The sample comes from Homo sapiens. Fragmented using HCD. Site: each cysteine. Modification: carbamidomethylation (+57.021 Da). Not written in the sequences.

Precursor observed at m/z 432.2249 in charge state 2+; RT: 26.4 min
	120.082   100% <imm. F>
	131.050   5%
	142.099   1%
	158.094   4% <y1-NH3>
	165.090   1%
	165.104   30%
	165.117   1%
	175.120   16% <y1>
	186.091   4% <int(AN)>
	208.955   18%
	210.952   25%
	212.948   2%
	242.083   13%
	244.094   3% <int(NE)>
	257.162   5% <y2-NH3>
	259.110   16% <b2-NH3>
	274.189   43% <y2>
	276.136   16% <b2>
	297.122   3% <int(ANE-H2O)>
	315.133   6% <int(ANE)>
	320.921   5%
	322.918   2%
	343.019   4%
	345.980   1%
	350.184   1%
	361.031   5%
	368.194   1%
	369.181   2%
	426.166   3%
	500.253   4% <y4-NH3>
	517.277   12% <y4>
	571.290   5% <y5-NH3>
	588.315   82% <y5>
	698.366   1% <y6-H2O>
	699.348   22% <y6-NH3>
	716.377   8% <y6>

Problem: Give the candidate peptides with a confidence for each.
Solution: FQANEVR
P(correct): 99%

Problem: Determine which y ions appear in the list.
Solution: y1, y2, y4, y5 and y6.

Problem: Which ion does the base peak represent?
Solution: The peak at m/z 120.082 is assigned to imm. F, which represents the immonium ion of phenylalanine.